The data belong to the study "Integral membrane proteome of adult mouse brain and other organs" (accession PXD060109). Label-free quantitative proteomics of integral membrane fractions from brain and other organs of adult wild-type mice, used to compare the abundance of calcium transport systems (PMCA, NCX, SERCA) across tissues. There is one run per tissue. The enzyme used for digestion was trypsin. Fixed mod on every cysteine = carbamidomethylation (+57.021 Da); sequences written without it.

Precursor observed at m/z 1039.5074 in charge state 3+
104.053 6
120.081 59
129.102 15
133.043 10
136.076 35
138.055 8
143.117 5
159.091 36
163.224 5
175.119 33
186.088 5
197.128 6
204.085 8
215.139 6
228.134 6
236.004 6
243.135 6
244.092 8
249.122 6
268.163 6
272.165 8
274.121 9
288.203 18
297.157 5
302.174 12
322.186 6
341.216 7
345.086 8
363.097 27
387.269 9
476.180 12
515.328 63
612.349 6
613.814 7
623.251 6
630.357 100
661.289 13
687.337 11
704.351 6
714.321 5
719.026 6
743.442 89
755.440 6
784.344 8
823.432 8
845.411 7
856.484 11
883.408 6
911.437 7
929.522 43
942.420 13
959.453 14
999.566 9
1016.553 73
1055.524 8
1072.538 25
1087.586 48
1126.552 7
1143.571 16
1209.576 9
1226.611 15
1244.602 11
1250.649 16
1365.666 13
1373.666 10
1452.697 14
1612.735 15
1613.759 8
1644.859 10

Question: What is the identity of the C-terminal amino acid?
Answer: That is arginine (R).

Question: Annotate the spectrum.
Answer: 104.053 imm M | 120.081 imm F | 133.043 imm C(cam) | 136.076 imm Y | 143.117 a2 | 159.091 imm W | 175.119 y1 | 186.088 internal AN | 215.139 internal EL-CO | 228.134 internal NL | 243.135 internal EL | 244.092 internal N[Deamidated]GA | 249.122 internal TF | 272.165 b3 | 274.121 internal LC | 288.203 y2 | 341.216 internal GAVI | 345.086 internal CSD-H2O | 363.097 internal CSD | 387.269 y3 | 476.180 internal LCSD | 515.328 y5 | 630.357 y6 | 661.289 b6 | 743.442 y7 | 845.411 b8 | 929.522 y8 | 942.420 b9-NH3 | 959.453 b9 | 1016.553 y9 | 1055.524 b10-NH3 | 1072.538 b10 | 1087.586 y10 | 1126.552 b11-NH3 | 1143.571 b11 | 1226.611 b12-H2O | 1244.602 b12 | 1250.649 y11 | 1365.666 y12 | 1373.666 b13-H2O | 1452.697 y13 | 1612.735 y14

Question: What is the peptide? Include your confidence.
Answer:
1. LGTMEELANLATFLCSDYASWIN[Deamidated]GAVIR | confident

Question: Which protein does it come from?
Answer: 2,4-dienoyl-CoA reductase [(3E)-enoyl-CoA-producing], mitochondrial (Decr1, Q9CQ62), residues 271 to 298.

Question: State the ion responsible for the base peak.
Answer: The annotation at m/z 630.357 is y6, which stands for the last 6 residues (NGAVIR), charge 1+.

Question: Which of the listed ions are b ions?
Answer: b3, b6, b8, b9, b10, b11 and b12.